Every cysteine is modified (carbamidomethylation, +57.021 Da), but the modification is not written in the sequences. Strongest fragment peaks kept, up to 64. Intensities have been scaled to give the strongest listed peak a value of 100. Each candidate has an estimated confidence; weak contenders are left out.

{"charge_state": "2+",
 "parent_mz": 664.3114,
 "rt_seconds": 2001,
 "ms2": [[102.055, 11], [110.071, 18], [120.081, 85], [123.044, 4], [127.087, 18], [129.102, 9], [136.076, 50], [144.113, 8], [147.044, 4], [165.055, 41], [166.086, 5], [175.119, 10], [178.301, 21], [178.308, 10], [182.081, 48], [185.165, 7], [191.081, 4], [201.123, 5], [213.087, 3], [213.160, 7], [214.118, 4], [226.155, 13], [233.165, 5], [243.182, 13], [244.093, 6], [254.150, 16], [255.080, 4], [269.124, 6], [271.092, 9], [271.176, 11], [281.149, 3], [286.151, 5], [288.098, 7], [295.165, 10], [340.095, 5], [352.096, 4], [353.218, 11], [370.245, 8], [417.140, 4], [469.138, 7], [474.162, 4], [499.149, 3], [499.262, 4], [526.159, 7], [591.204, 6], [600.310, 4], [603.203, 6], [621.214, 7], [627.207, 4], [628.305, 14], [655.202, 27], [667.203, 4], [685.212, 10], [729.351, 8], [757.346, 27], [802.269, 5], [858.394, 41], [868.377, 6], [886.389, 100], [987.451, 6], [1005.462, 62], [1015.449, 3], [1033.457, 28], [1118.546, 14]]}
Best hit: ERVNEEEFIY [0.99]
Modified residues: none
Formula: C59H86N14O21
Calculated monoisotopic mass: 1326.6092 Da
Mass error: -0.7 ppm
Share of listed intensity explained: 57%
Backbone bonds with an ion: 7 of 9
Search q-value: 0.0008
Observed mass: 1326.608 Da
Peptide ends: one end was not made by the enzyme
Assignments:
182.081,y1 +Y
295.165,y2 +I
286.151,b2 +ER
499.262,b4 +VN
628.305,b5 +E
757.346,b6 +E
886.389,b7 +E
1033.457,b8 +F
269.124,b2-NH3
868.377,b7-H2O
1015.449,b8-H2O
102.055,a1
600.310,a5
729.351,a6
858.394,a7
1005.462,a8
214.118,internal-VN
244.093,internal-NE
120.081,Imm-F
136.076,Imm-Y

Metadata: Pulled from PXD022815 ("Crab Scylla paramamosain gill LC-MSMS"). Species: Scylla paramamosain. The digest was prepared with trypsin. These are HCD spectra acquired on Orbitrap Fusion Lumos.